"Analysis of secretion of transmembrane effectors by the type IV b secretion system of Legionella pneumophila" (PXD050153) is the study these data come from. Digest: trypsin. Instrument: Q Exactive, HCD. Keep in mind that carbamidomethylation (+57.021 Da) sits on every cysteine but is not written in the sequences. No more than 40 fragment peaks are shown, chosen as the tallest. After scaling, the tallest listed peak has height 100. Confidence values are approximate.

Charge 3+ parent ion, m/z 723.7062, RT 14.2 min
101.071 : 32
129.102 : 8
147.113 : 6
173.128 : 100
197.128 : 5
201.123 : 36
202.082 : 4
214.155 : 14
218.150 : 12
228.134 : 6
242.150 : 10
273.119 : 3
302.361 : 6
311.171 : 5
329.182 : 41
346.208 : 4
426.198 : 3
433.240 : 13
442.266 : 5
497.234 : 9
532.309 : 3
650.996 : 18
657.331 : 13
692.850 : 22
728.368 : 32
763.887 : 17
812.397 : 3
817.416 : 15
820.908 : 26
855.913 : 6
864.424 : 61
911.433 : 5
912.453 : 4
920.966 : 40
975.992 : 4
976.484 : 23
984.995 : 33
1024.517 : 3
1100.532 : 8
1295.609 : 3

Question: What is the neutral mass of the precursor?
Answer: 2168.097 Da, the result of (m/z minus 1.00728) times 3.

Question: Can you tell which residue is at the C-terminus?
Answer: Lysine, written K.

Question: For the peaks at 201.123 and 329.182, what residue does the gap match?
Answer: Gap of 128.059 observed, consistent with residue mass 128.059 for glutamine (Q).

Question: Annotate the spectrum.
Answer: 147.113 [y1 +K], 218.150 [y2 +A], 346.208 [y3 +Q], 433.240 [y4 +S], 532.309 [y5 +V], 817.416 [y8 +NGN], 1100.532 [y11 +PAD], 657.331 [y13 2+ +GR], 692.850 [y14 2+ +A], 728.368 [y15 2+ +A], 763.887 [y16 2+ +A], 820.908 [y17 2+ +N], 864.424 [y18 2+ +S], 920.966 [y19 2+ +L], 984.995 [y20 2+ +Q], 201.123 [b2 +TV], 329.182 [b3 +Q], 442.266 [b4 +L], 912.453 [b19 2+], 976.484 [b20 2+ +Q], 129.102 [y1-H2O], 812.397 [y17-NH3 2+], 855.913 [y18-NH3 2+], 975.992 [y20-H2O 2+], 311.171 [b3-H2O], 173.128 [a2], 202.082 [internal-SN], 214.155 [internal-QL-CO], 228.134 [internal-VQ], 242.150 [internal-QL], 273.119 [internal-SNA], 101.071 [imm Q]

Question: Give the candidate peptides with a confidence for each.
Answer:
1) TVQLSNAAAGRPADNGNVSQAK (secure)

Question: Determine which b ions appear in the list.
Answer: b2, b3, b4, b19 and b20.